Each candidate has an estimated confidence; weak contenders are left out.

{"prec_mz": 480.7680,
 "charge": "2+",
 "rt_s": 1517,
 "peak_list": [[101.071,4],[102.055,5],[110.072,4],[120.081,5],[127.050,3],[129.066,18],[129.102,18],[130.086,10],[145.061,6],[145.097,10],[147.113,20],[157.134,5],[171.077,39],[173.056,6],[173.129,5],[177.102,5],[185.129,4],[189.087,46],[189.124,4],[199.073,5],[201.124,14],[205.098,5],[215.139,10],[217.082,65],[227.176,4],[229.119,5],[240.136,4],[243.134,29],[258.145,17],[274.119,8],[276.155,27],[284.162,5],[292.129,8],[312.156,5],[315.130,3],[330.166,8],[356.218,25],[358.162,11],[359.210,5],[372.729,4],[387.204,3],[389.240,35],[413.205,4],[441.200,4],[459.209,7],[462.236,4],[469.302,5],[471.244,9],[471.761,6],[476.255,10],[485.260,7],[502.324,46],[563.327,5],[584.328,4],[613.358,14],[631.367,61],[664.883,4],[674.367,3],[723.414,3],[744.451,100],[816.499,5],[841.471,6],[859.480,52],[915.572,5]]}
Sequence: TDLEILEK (prob. 50%); alternatively TDLELLEK (prob. 50%)
Identified fragments (best match): y1 at 147.113, y2 at 276.155, y3 at 389.240, y4 at 502.324, y5 at 631.367, y6 at 744.451, y6++ at 372.729, y7 at 859.480, b2 at 217.082, b3 at 330.166, b4 at 459.209, y1-H2O at 129.102, y1-NH3 at 130.086, y2-H2O at 258.145, y5-H2O at 613.358, y7-H2O at 841.471, b2-H2O at 199.073, b3-H2O at 312.156, b4-H2O at 441.200, a2 at 189.087, precursor-H2O++ at 471.761, internal DL-CO at 201.124, internal LE-CO at 215.139, internal IL at 227.176, internal DL at 229.119, internal LE at 243.134, internal LEI at 356.218, internal DLE at 358.162, internal LEIL at 469.302, internal DLEI at 471.244, internal EILE at 485.260, imm. E at 102.055

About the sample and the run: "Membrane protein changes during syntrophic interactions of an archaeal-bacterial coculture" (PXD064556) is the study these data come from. The study covers Nitratidesulfovibrio vulgaris str. Hildenborough and Methanococcus maripaludis S2. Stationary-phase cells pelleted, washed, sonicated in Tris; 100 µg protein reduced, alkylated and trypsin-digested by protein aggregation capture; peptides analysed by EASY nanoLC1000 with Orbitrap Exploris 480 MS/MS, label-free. Recorded for this sample: treatment: monoculture; material: whole cells; medium: CCMA medium, anaerobic, 37 °C; time: stationary phase. Protease for the digest: trypsin. Tandem mass spectra were obtained on Orbitrap Exploris 480 by means of HCD fragmentation.